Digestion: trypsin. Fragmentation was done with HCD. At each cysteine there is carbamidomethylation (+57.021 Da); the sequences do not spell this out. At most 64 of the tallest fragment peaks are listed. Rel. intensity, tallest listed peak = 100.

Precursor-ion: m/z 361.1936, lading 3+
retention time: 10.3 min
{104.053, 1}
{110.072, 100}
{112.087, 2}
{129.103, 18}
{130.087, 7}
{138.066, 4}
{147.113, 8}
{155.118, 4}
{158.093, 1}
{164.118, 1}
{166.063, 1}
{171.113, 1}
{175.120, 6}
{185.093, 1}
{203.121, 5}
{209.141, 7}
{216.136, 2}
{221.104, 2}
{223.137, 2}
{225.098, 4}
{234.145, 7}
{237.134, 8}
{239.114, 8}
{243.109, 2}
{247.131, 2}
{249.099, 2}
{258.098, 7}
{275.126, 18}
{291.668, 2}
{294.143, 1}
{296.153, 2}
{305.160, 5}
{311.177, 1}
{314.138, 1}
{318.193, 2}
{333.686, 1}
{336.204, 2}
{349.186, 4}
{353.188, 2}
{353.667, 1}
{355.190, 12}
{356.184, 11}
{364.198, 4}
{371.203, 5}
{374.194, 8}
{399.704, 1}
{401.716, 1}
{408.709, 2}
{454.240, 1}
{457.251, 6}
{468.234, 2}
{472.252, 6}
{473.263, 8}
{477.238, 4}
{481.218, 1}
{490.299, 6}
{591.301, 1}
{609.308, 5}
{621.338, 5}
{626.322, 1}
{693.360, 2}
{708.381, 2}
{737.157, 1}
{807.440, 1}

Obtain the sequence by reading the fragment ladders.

The precursor sits at m/z 361.1936 with charge 3+, so the neutral mass is 1080.559 Da.

y ladder (C-terminus first), start = water + proton (19.018):
y1 147.113: +128.095 = K
y2 234.145: +87.032 = S
y3 371.203: +137.058 = H
y4 472.252: +101.049 = T
y5 609.308: +137.056 = H
y6 708.381: +99.073 = V
y7 807.440: +99.059 = V
From the last y ion to the whole peptide (MH+): 274.13 = maybe H + H

From a start of one proton (1.007), the b ions read from the N-terminal end:
b2 275.126: +274.119 = maybe H + H
b3 374.194: +99.068 = V
b4 473.263: +99.069 = V

Partial sequence: {274.119}VVHTHSK.

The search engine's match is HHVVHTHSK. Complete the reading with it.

HH weighs 274.118, for the gap of 274.119.
Peptide mass: 1080.558 Da (calculated).

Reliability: secure, 99%
Peaks accounted for: y1 at 147.113; y2 at 234.145; y3 at 371.203; y4 at 472.252; y5 at 609.308; y5^2 at 305.160; y6 at 708.381; y7 at 807.440; b2 at 275.126; b2^2 at 138.066; b3 at 374.194; b4 at 473.263; b4^2 at 237.134; b6^2 at 356.184; b8^2 at 468.234; y1-H2O at 129.103; y1-NH3 at 130.087; y2-H2O at 216.136; y3-H2O at 353.188; y4-H2O at 454.240; y5-H2O at 591.301; y5-H2O^2 at 296.153; b6-H2O at 693.360; a2 at 247.131; precursor-H2O^3 at 355.190; HT-H2O internal at 221.104; HS internal at 225.098; HT internal at 239.114; HVV internal at 336.204; imm. H at 110.072